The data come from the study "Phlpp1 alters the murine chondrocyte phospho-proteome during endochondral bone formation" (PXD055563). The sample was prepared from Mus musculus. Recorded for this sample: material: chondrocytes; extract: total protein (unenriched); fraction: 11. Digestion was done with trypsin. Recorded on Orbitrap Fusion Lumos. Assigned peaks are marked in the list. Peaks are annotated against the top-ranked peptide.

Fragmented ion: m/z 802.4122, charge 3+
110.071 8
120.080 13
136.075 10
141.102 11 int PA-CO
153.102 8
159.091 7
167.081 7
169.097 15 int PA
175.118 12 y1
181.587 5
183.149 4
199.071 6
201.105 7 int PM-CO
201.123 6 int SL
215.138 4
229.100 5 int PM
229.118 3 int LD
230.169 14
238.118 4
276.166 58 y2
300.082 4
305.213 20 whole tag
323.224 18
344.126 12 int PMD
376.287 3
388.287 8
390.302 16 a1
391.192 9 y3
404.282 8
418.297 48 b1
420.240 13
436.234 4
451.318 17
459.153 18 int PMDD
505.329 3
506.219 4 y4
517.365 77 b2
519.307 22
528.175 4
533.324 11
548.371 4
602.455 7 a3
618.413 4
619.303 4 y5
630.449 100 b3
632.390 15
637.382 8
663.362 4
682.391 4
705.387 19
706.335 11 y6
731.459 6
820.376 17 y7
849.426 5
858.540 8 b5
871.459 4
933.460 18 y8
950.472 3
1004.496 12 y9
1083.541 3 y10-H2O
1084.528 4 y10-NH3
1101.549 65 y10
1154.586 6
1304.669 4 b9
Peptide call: (tmtpro)-LVLPMDDSEPALNSLDDTR
Assignment confidence: very strong
Modifications: a TMTpro tag on the N-terminus
Monoisotopic mass: 2404.2116 Da
Precursor mass error: +1.3 ppm
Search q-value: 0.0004
Protein match: Sodium/hydrogen exchanger 6 (Slc9a6, A1L3P4)
Residues: 680-698